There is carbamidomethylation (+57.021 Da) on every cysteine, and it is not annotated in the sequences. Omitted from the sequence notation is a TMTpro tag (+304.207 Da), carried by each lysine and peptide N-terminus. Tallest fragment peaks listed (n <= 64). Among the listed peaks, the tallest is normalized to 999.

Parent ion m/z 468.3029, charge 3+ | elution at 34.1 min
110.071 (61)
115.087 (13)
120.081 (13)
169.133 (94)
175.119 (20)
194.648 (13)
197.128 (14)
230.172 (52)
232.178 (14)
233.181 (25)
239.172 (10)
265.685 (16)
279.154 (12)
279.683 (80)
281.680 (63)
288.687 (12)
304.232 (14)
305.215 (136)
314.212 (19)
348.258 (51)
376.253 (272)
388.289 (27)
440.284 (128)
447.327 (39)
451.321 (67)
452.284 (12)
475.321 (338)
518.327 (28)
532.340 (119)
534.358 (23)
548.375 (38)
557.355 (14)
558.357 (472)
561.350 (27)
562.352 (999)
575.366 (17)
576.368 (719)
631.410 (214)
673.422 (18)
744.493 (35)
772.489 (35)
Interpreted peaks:
m/z 451.321: y1+ +K
m/z 534.358: y2+ +T[-18.0106]
m/z 631.410: y3+ +P
m/z 376.253: b1+ +A
m/z 475.321: b2+ +V
m/z 576.368: b3+ +T
m/z 673.422: b4+ +P
m/z 772.489: b5+ +V
m/z 558.357: b3-H2O+
m/z 348.258: a1+
m/z 447.327: a2+
m/z 548.375: a3+
m/z 744.493: a5+
m/z 169.133: PV-CO internal
m/z 197.128: PV internal
m/z 305.215: tag ion
Best hit: AVTPVPT[-18.0106]K, 90%
PTMs: dehydration on T7; Backbone bonds with an ion: 7 of 7; Observed mass: 1401.887 Da

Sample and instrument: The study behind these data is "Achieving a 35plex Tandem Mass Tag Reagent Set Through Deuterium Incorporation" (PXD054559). Derived from Homo sapiens. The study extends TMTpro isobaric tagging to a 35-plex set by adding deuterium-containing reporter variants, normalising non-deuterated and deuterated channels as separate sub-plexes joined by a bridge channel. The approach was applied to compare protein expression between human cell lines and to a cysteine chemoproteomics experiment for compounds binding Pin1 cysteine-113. The sample: material: cells. Digestion protease: trypsin. MS/MS fragmentation: HCD.